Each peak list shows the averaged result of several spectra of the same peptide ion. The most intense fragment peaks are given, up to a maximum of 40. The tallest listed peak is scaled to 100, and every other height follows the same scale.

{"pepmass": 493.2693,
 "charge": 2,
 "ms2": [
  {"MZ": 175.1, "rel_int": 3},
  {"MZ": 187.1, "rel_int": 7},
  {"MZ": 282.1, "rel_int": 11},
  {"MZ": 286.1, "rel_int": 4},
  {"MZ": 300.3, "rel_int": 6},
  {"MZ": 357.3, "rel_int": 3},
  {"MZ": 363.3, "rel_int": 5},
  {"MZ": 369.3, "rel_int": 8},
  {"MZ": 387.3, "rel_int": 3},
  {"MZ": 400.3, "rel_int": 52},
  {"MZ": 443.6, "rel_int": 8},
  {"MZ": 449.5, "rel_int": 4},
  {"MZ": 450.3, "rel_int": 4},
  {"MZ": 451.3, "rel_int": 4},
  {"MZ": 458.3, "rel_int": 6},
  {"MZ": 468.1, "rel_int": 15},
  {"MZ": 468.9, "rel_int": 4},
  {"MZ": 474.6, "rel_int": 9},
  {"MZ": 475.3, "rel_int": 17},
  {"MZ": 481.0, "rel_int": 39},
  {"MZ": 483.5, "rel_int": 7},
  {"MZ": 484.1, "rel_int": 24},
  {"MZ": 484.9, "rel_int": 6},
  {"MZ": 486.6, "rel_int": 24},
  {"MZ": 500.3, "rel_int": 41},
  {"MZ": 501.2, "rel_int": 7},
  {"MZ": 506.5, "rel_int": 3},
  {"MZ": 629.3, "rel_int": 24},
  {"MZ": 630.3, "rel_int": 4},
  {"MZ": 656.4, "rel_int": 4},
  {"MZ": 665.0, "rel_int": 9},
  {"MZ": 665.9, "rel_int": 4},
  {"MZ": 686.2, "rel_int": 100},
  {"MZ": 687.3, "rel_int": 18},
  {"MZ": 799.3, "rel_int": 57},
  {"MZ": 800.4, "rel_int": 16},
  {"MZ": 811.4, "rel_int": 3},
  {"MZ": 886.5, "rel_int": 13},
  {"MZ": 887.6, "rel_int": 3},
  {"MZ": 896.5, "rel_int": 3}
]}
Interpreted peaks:
| m/z | ion |
|---|---|
| 175.1 | y1 |
| 187.1 | b2 |
| 282.1 | b3-H2O |
| 286.1 | y2-H2O |
| 300.3 | b3 |
| 357.3 | b4 |
| 400.3 | y7 2+ |
| 443.6 | y8 2+ |
| 458.3 | a5 |
| 468.1 | b5-H2O |
| 484.1 | precursor-H2O 2+ |
| 500.3 | y4 |
| 501.2 | y4 M+1 |
| 629.3 | y5 |
| 630.3 | y5 M+1 |
| 686.2 | y6 |
| 687.3 | y6 M+1 |
| 799.3 | y7 |
| 800.4 | y7 M+1 |
| 811.4 | b8 |
| 886.5 | y8 |
| 887.6 | y8 M+1 |
Call: VSLGEPVER
Estimated probability: 0.99
Modifications: none
Intensity explained: 73%
Source protein: DNA-directed RNA polymerase subunit beta (rpoB, P0A8V2)

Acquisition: Organism of origin: Escherichia coli. Fragmentation was carried out by CID. Expect fragment mass errors of up to 0.5 m/z.